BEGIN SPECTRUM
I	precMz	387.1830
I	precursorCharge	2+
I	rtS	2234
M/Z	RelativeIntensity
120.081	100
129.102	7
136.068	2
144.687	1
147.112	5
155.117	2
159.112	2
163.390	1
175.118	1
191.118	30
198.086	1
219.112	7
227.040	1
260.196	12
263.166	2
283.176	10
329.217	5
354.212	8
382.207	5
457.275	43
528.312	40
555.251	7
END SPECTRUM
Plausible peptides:
1. FAGAS[Phospho]IK: 99%
Chemical formula: C32H53N8O12P; Mass error: -0.8 ppm; Backbone bonds with an ion: 3 of 6; Order not shown by the fragments: F1-A2, G3-S5
Fragment matches: 147.112: y1, 260.196: y2, 555.251: y5, 219.112: b2, 129.102: y1-H2O, 329.217: y3-H3PO4, 457.275: y5-H3PO4, 528.312: y6-H3PO4, 191.118: a2, 120.081: Imm-F

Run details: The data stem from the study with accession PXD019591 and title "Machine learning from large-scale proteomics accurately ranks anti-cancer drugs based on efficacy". The biological material was derived from Homo sapiens. Protease for the digest: trypsin. MS used: Q Exactive Plus.